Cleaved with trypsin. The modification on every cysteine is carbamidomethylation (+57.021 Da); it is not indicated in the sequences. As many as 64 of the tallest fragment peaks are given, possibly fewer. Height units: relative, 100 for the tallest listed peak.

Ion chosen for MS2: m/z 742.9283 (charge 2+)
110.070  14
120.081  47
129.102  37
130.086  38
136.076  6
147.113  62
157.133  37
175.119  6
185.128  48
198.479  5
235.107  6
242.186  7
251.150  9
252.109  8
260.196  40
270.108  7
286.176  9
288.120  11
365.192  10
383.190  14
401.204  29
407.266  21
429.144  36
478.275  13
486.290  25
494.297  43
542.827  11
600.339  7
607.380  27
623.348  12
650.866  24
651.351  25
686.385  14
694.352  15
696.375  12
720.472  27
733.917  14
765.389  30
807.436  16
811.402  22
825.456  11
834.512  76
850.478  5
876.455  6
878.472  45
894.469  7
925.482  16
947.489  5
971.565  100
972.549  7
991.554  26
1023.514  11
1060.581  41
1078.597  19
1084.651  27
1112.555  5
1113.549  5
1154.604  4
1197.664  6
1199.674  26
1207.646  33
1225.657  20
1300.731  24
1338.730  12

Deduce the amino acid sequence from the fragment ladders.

Given a precursor m/z of 742.9283 and a charge of 2+, the neutral mass equals 1483.842 Da.

Reading from the C-terminal end, the y series starts at water plus a proton (19.018):
y1 147.113: +128.095 = K
y2 260.196: +113.083 = L/I
y3 407.266: +147.070 = F
y4 494.297: +87.031 = S
y5 607.380: +113.083 = L/I
y6 720.472: +113.092 = L/I
y7 834.512: +114.040 = N
y8 971.565: +137.053 = H
y9 1084.651: +113.086 = L/I
y10 1199.674: +115.023 = D
y11 1300.731: +101.057 = T
Difference between MH+ and the last y ion: 184.12 = a gap that fits A + L/I (order open)

b ladder as read from the N-terminus, with a proton (1.007) as the base:
b2 185.128: +184.121 = a gap that fits A + L/I (order open)
b3 286.176: +101.048 = T
b4 401.204: +115.028 = D
b6 651.351: +250.147 = a gap that fits H + L/I (order open)
b7 765.389: +114.038 = N
b8 878.472: +113.083 = L/I
b9 991.554: +113.082 = L/I
b10 1078.597: +87.043 = S
b11 1225.657: +147.060 = F
b12 1338.730: +113.073 = L/I
Spacing between the final b ion and MH+ minus water: 128.11 = K

That gives {184.121}TDLHNLLSFLK; these steps do not settle the rest. Any L could be I.

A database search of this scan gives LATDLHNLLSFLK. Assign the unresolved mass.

184.121 Da is LA, whose residues add up to 184.121.
Whole peptide: calculated 1483.840 Da, measured 1483.842.

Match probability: 99%
Ions assigned: imm(H) at 110.070; imm(F) at 120.081; y1-H2O at 129.102; y1-NH3 at 130.086; y1 at 147.113; a2 at 157.133; b2 at 185.128; int(SF) at 235.107; y2-H2O at 242.186; int(LH) at 251.150; int(HN) at 252.109; y2 at 260.196; int(ATD-H2O) at 270.108; b3 at 286.176; int(ATD) at 288.120; int(LHN) at 365.192; b4-H2O at 383.190; b4 at 401.204; y3 at 407.266; int(LHNL) at 478.275; y8²⁺ at 486.290; y4 at 494.297; y9²⁺ at 542.827; y10²⁺ at 600.339; y5 at 607.380; a6 at 623.348; y11²⁺ at 650.866; b6 at 651.351; y12²⁺ at 686.385; y6 at 720.472; precursor-H2O²⁺ at 733.917; b7 at 765.389; y7 at 834.512; a8 at 850.478; b8 at 878.472; y8 at 971.565; b9 at 991.554; b10-H2O at 1060.581; b10 at 1078.597; y9 at 1084.651; a11 at 1197.664; y10 at 1199.674; b11-H2O at 1207.646; b11 at 1225.657; y11 at 1300.731; b12 at 1338.730